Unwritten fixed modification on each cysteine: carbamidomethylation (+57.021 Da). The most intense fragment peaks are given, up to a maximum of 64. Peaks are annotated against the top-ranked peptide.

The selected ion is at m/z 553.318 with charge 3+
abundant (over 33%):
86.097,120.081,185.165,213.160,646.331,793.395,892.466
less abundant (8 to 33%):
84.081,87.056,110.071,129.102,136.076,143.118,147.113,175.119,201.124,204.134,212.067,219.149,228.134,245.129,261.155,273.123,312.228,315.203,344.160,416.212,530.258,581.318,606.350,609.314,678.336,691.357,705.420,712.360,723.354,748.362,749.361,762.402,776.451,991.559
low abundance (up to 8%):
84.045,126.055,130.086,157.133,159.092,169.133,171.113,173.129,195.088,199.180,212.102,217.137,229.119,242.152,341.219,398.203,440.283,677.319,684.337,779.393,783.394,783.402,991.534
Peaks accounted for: y1 147.113, y2 204.134, y6 606.350, y7 705.420, y8 776.451, b2 242.152, b6 712.360, b7 783.402, y1-18 129.102, y1-17 130.086, y4-17^2 201.124, internal-AVAV 341.219, immonium E-18 84.045, immonium K-17 84.081, immonium L/I 86.097, immonium N 87.056
Proposed peptide: LQELNNAVAVSTLTGK
Match confidence: high
Runners-up: none
Modified residues: none
Monoisotopic mass: 1656.9046 Da
Intensity explained: 26%
Backbone bonds with an ion: 8 of 15

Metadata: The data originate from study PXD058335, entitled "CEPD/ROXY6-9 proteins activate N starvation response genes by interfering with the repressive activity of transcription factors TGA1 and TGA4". Species of origin: Arabidopsis thaliana. The protease here was trypsin. The instrument used was Q Exactive HF. The software merged each recognised isotope cluster into one peak at charge 1.